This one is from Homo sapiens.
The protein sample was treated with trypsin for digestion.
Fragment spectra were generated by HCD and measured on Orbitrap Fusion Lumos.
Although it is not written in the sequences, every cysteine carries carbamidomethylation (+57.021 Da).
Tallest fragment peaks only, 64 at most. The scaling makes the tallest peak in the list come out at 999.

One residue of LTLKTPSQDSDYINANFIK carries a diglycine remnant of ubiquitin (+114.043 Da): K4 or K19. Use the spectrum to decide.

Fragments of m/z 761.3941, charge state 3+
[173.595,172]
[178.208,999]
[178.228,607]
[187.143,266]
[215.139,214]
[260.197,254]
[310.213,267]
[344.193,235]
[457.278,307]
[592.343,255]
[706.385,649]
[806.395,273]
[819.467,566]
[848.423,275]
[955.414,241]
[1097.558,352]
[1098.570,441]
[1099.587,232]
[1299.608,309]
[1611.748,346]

Ion(s) y7 at 819.467, y9 at 1097.558 and b9 at 1098.570: match for K4, no match for K19. Assigned site K4: LTLK(+114.04)TPSQDSDYINANFIK.

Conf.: secure, 99%
Ions assigned:
* 187.143 = a2
* 215.139 = b2
* 260.197 = y2
* 310.213 = b3-H2O
* 344.193 = internal K(+114.04)T
* 457.278 = internal TLK(+114.04)
* 592.343 = y5
* 706.385 = y6
* 806.395 = y14++
* 819.467 = y7
* 1097.558 = y9
* 1098.570 = b9
* 1299.608 = y11
* 1611.748 = y14